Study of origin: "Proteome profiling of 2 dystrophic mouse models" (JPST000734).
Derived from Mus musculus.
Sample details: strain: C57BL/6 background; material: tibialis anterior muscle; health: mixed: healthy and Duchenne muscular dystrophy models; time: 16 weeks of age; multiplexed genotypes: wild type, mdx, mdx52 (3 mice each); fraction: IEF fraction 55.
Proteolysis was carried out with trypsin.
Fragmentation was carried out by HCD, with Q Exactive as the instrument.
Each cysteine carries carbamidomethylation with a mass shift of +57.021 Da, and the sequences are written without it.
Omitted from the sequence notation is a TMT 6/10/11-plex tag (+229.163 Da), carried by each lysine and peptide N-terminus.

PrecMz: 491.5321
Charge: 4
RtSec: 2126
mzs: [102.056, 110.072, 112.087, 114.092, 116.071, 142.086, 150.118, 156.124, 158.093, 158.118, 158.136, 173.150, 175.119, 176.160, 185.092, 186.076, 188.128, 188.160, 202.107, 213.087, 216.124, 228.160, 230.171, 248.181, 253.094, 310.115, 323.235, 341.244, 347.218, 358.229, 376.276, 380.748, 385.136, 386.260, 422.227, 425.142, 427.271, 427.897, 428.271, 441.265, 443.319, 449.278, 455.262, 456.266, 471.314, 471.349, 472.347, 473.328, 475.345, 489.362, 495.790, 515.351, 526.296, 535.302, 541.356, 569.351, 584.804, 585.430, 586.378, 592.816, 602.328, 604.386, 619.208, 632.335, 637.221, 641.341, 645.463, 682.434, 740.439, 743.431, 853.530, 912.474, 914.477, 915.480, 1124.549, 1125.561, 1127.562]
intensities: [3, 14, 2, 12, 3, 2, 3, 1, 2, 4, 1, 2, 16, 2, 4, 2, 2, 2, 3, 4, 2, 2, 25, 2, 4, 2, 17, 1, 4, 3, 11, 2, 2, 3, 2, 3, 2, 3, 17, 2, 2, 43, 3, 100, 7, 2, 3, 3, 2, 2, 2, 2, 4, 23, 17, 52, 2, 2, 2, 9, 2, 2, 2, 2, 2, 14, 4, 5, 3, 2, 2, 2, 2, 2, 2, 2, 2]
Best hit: PEILPDGDHDLKR
Match confidence: 0.99
Theoretical neutral mass: 1962.0940 Da
Mass error: +2.7 ppm
Intensity explained: 77%
Cleavages seen: 9 of 12
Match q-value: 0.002
Observed mass: 1962.099 Da
Cleavage: one end was not made by the enzyme
Stretches of unproven order: P1-E2, G7-D8, L11-K12
Matched peaks: 102.056 E immonium; 110.072 H immonium; 112.087 R-NH3 immonium; 158.093 y1-NH3; 175.119 y1; 185.092 internal-PD-CO; 213.087 internal-PD; 230.171 tag ion; 253.094 internal-DH; 310.115 internal-GDH; 323.235 y3 2+; 380.748 y4 2+; 385.136 internal-PDGD; 425.142 internal-DGDH; 427.897 y9 3+; 428.271 a2; 449.278 y5 2+; 456.266 b2; 471.349 internal-LK; 515.351 y2-NH3; 526.296 y7-H2O 2+; 535.302 y7 2+; 541.356 a3; 569.351 b3; 586.378 internal-DLK; 592.816 y8 2+; 632.335 y9-H2O 2+; 637.221 internal-PDGDHD; 641.341 y9 2+; 645.463 y3; 682.434 b4